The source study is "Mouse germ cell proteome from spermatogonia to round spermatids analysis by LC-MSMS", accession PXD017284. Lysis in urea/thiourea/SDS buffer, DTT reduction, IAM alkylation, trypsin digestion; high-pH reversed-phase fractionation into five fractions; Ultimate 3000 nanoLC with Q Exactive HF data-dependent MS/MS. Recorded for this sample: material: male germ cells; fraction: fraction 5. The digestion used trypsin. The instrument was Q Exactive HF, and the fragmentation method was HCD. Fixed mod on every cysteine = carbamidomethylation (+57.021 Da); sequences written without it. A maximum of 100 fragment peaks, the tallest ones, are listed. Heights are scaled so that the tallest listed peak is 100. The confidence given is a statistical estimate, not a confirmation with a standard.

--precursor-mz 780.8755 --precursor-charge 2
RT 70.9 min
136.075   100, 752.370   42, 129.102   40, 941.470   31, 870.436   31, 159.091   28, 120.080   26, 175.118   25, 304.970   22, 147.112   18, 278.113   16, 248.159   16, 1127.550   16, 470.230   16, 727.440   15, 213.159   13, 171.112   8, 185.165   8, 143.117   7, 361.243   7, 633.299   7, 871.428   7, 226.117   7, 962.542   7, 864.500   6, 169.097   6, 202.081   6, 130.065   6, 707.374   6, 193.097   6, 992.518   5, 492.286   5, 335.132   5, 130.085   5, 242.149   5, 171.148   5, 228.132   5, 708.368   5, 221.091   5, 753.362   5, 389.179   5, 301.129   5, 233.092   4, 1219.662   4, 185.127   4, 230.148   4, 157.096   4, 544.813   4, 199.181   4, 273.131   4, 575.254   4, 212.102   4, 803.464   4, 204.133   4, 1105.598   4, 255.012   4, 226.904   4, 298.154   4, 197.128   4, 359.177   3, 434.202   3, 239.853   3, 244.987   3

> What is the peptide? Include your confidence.
1. VGYNWAYNTMLTK, confident, 99%

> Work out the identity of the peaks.
129.102 a2, 130.085 y1-NH3, 136.075 immonium Y, 147.112 y1, 157.096 b2, 159.091 immonium W, 193.097 internal GY-CO, 221.091 internal GY, 230.148 y2-H2O, 233.092 internal TM, 248.159 y2, 278.113 internal YN, 301.129 internal NW, 335.132 internal GYN, 361.243 y3, 434.202 b4, 492.286 y4, 707.374 y6, 870.436 y7, 941.470 y8, 1127.550 y9

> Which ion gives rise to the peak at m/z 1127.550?
Peak at m/z 1127.550, assigned y9: the last 9 residues (WAYNTMLTK), charge 1+.

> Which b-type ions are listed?
b2 and b4.

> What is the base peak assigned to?
Ion: immonium Y. m/z: 136.075. Corresponds to the immonium ion of tyrosine.